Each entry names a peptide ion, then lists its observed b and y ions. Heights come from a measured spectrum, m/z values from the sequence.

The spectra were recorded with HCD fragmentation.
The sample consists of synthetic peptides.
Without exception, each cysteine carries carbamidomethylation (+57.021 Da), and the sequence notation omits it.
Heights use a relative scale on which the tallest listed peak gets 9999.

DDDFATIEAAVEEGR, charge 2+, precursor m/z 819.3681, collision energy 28
175.119|300 y1
231.061|1100 b2
232.140|1300 y2
346.088|6801 b3
361.183|1300 y3
490.226|3100 y4
493.157|2300 b4
564.194|2600 b5
589.294|2500 y5
660.331|3401 y6
665.241|1800 b6
731.368|4499 y7
778.325|400 b7
860.411|9999 y8
907.368|400 b8
973.495|4899 y9
978.405|300 b9
1049.442|300 b10
1074.543|7099 y10
1145.580|3798 y11
1292.648|400 y12

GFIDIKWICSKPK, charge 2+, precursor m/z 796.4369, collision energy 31
147.113|800 y1
205.097|3798 b2
244.166|9999 y2
318.181|1800 b3
372.261|800 y3
433.208|8398 b4
459.293|800 y4
459.747|100 y7^2
523.794|1200 y8^2
546.292|2800 b5
580.336|2600 y9^2
619.323|2700 y5
637.850|1899 y10^2
674.387|500 b6
694.392|2800 y11^2
723.384|400 b12^2
732.407|3501 y6
767.926|500 y12^2
860.466|2400 b7
918.487|8197 y7
973.551|1600 b8
1046.582|5898 y8
1133.581|700 b9
1159.666|1500 y9
1220.613|500 b10
1274.693|2199 y10
1348.708|2099 b11
1387.777|400 y11

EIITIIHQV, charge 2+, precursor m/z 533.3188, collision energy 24
118.086|1400 y1
243.134|5097 b2
246.145|600 y2
355.713|900 y6^2
356.218|1200 b3
383.204|2300 y3
412.255|1999 y7^2
457.266|600 b4
474.779|200 b8^2
496.288|5800 y4
570.350|200 b5
609.372|4699 y5
710.420|9999 y6
820.493|100 b7
823.504|7499 y7

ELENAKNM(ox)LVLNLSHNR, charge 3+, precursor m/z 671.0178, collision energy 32
175.119|600 y1
213.614|300 y3^2
243.134|1600 b2
257.130|400 y4^2
289.162|900 y2
313.672|500 y5^2
370.694|900 y6^2
372.177|400 b3
426.221|1600 y3
427.236|1700 y7^2
473.719|1600 b8^2
476.770|500 y8^2
513.253|5497 y4
530.261|700 b9^2
557.257|700 b5
579.795|400 b10^2
626.337|3300 y5
663.851|600 y11^2
685.352|100 b6
727.898|700 y12^2
740.380|7699 y6
763.417|800 y13^2
799.394|400 b7
820.438|1100 y14^2
853.464|9999 y7
884.960|1500 y15^2
946.430|1000 b8
952.532|2600 y8
1059.514|900 b9
1065.616|600 y9
1158.582|300 b10
1326.695|200 y11

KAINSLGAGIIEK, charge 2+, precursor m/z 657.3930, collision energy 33
147.113|6909 y1
200.139|3454 b2
276.155|7637 y2
313.223|4183 b3
378.224|364 b8^2
389.239|5821 y3
406.735|546 b9^2
427.266|1091 b4
463.277|546 b10^2
502.324|728 y4
514.298|1273 b5
559.345|3275 y5
627.382|1818 b6
630.382|1818 y6
684.404|1091 b7
687.404|8911 y7
755.441|1637 b8
800.488|3818 y8
812.462|6549 b9
887.520|6185 y9
925.547|9999 b10
1001.563|9093 y10
1038.631|3092 b11
1114.647|6185 y11
1167.673|1818 b12
1185.684|5639 y12

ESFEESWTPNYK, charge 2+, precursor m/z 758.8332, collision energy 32
147.113|400 y1
217.082|1000 b2
310.176|1500 y2
364.150|500 b3
424.219|800 y3
493.193|500 b4
521.272|9999 y4
622.320|2800 y5
808.399|1200 y6
895.431|2400 y7
1024.473|1800 y8
1153.516|1100 y9
1300.584|300 y10

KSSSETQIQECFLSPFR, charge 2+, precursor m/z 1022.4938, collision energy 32
175.119|2900 y1
419.240|4599 y3
506.272|4799 y4
519.241|1700 b5
620.289|1400 b6
748.347|1600 b7
766.425|1600 y6
861.431|1300 b8
926.455|4399 y7
989.490|1300 b9
1055.498|4899 y8
1118.532|1300 b10
1183.556|9999 y9
1296.641|5800 y10
1424.699|3000 y11
1525.747|4199 y12
1828.853|1600 y15

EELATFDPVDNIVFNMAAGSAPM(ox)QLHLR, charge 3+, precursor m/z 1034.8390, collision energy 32
175.119|3200 y1
259.092|9999 b2
288.203|1500 y2
372.177|4899 b3
425.262|2700 y3
443.214|1899 b4
455.750|1899 y7^2
491.269|300 y8^2
538.346|900 y4
544.261|1500 b5
563.295|400 y10^2
634.332|400 y12^2
666.405|400 y5
691.330|800 b6
699.853|400 y13^2
756.874|400 y14^2
806.357|700 b7
830.408|500 y15^2
879.943|700 y16^2
910.493|6201 y7
981.530|1800 y8
993.506|900 y18^2
1002.478|400 b9
1051.020|700 y19^2
1068.562|1700 y9
1125.583|5497 y10
1149.080|4799 y21^2
1196.620|3701 y11
1206.594|2400 y22^2
1231.548|500 b11
1267.658|3300 y12
1280.128|1600 y23^2
1330.652|1100 y24^2
1344.632|600 b12
1366.170|800 y25^2
1398.698|1500 y13
1422.712|300 y26^2
1512.741|1800 y14
1659.809|2199 y15
1758.878|1400 y16